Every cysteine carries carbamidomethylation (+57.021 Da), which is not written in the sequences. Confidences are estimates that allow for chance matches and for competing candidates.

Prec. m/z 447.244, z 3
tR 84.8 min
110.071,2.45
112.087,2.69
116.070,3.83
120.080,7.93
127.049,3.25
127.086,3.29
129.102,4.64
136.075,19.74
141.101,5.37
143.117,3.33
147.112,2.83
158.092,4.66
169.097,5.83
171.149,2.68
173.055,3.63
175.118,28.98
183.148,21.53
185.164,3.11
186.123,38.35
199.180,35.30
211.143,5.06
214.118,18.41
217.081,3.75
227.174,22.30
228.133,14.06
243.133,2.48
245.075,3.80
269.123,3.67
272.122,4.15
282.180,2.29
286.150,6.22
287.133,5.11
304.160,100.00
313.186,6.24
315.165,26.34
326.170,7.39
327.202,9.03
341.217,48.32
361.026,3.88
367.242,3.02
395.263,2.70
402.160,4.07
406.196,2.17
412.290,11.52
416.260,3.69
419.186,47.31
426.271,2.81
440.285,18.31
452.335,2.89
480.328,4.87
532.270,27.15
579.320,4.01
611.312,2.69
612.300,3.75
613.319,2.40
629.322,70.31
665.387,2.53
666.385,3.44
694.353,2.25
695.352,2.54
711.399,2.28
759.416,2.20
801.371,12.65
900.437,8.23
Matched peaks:
175.12  y1
304.16  y2
419.19  y3
532.27  y4
629.32  y5
315.17  y5++
801.37  y7
900.44  y8
227.17  b2
341.22  b3
440.29  b4
711.40  b7
158.09  y1-NH3
286.15  y2-H2O
287.13  y2-NH3
402.16  y3-NH3
611.31  y5-H2O
612.30  y5-NH3
199.18  a2
412.29  a4
173.06  int(GD)
183.15  int(PI-CO)
186.12  int(NV-CO)
211.14  int(PI)
214.12  int(NV)
217.08  int(DE-CO)
228.13  int(IN)
245.08  int(DE)
272.12  int(VGD)
313.19  int(NVV)
326.17  int(DPI)
327.20  int(INV)
426.27  int(INVV)
112.09  imm R-NH3
First choice: IINVVGDPIDER
Certainty: 99%
Modified residues: none
Molecular formula: C58H98N16O20
Calculated monoisotopic mass: 1338.7143 Da
Share of listed intensity explained: 84%
Bond coverage: 9 of 11
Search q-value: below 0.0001
Observed mass: 1338.710 Da

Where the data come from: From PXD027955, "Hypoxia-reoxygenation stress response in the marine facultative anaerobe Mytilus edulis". The sample derives from Mytilus edulis. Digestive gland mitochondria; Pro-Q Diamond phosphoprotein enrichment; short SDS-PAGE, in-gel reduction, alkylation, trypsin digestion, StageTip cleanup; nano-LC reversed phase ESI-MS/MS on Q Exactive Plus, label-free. The sample: material: digestive gland mitochondria; extract: phosphoprotein enrichment; treatment: normoxic control. Digestion of the proteins employed trypsin.